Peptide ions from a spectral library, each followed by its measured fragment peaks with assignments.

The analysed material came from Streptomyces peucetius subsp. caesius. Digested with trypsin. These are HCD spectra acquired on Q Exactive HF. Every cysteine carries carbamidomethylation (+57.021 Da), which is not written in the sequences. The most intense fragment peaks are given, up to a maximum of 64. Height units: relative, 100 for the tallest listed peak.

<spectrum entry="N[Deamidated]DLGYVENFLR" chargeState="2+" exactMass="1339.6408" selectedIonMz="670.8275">
<mz>110.072 110.831 120.081 129.102 130.086 136.076 141.102 147.113 158.093 159.076 166.087 169.097 169.133 171.113 173.129 174.054 175.119 183.113 185.056 185.127 185.165 193.097 201.124 203.067 204.134 211.108 211.144 215.140 221.092 229.118 231.061 234.123 235.145 237.124 271.177 286.142 288.203 298.138 301.525 314.134 317.217 321.108 326.135 334.175 343.162 344.146 349.102 355.161 383.153 399.187 401.167 462.185 532.286 549.315 661.333 678.358 708.366 777.424 788.443 837.300 925.508 940.489 997.510 1110.595</mz>
<intensity>13 6 33 8 14 66 5 9 5 6 21 5 8 9 100 6 36 6 22 6 8 13 26 21 13 11 6 6 6 13 35 5 10 10 10 6 7 6 9 18 5 6 7 7 8 15 15 5 8 8 24 5 6 37 6 68 9 92 5 5 11 47 99 6</intensity>
<ann>"" "" "imm F" "" "" "imm Y" "" "" "y1-NH3" "" "" "" "" "internal-LG" "" "" "y1" "" "" "" "" "internal-GY-CO" "internal-DL-CO" "a2" "" "" "" "" "internal-GY" "internal-DL" "b2" "" "" "" "y2-NH3" "internal-DLG" "y2" "" "" "" "" "" "b3-H2O" "internal-LGY" "internal-VEN" "b3" "" "" "b4-H2O" "" "b4" "" "y4-NH3" "y4" "y5-NH3" "y5" "" "y6" "" "" "" "y7" "y8" "y9"</ann>
</spectrum>
Reliability: secure, 98%